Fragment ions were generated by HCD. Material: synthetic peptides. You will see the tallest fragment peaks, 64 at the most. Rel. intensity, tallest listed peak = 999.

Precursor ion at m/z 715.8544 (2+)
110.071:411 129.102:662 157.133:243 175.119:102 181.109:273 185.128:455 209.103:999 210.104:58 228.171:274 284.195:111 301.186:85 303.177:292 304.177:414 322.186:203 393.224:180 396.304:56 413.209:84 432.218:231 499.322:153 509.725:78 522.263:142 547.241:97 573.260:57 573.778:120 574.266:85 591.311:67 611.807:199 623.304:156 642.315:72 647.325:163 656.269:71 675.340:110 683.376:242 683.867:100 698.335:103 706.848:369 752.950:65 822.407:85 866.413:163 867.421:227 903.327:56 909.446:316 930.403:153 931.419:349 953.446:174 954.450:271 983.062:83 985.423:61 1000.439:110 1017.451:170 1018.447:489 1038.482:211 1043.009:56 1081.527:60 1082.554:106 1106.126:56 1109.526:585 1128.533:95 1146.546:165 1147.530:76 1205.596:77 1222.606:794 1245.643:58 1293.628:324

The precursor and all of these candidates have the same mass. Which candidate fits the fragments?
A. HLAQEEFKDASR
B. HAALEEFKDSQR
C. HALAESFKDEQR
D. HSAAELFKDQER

C fits best.

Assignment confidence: 99%
Interpreted peaks: 175.119 y1 +R | 303.177 y2 +Q | 432.218 y3 +E | 547.241 y4 +D | 675.340 y5 +K | 822.407 y6 +F | 909.446 y7 +S | 1038.482 y8 +E | 1109.526 y9 +A | 1222.606 y10 +L | 611.807 y10^2+ | 1293.628 y11 +A | 647.325 y11^2+ | 209.103 b2 +HA | 322.186 b3 +L | 393.224 b4 +A | 522.263 b5 +E | 1128.533 b10 | 304.177 b3-H2O | 181.109 a2 | 706.848 prec-H2O^2+ | 157.133 int AL-CO | 185.128 int AL | 110.071 Imm-H | 210.104 b2 isotope